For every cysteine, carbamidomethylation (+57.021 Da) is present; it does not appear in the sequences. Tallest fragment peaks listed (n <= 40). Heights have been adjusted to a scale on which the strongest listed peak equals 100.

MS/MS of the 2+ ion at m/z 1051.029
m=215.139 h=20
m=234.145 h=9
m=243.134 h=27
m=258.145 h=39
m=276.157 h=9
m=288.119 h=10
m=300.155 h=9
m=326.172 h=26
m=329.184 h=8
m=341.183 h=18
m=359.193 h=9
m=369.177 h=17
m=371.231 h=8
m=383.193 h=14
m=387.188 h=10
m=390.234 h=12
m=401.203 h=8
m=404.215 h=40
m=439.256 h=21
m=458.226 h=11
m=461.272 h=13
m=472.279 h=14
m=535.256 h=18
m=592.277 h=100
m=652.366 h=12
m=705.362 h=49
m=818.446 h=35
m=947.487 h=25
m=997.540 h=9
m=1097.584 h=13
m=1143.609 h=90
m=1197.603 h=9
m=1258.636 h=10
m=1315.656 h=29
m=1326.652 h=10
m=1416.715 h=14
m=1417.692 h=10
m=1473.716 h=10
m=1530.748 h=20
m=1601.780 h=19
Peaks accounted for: 276.157 [y2 +EK], 404.215 [y4 +GA], 535.256 [y5 +M], 592.277 [y6 +G], 705.362 [y7 +I], 818.446 [y8 +I], 947.487 [y9 +E], 1143.609 [y11 +PV], 1258.636 [y12 +D], 1315.656 [y13 +G], 1416.715 [y14 +T], 1530.748 [y15 +N], 1601.780 [y16 +A], 243.134 [b2 +IE], 401.203 [b4 +TG], 258.145 [y2-H2O], 329.184 [y3-H2O], 387.188 [y4-NH3], 326.172 [b3-H2O], 383.193 [b4-H2O], 215.139 [a2], 288.119 [internal ETG], 369.177 [internal GDPV], 439.256 [internal PVEI]
Candidate: IETGVANTGDPVEIIGMGAEK - 99%
Mods: none; Formula: C89H149N23O33S; Explained intensity: 79%; Cleavages seen: 15 of 20; Organism: Flavobacterium johnsoniae; Precursor neutral mass: 2100.043 Da; Stretches of unproven order: I1-E2, T3-G4, P11-V12, G18-A19, E20-K21

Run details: The biological source of the sample is Flavobacterium johnsoniae UW101. Sample conditions: strain: UW101; extract: SDS-PAGE gel bands, trypsin digest. The protein sample was treated with trypsin for digestion. Instrument: Orbitrap Fusion Lumos.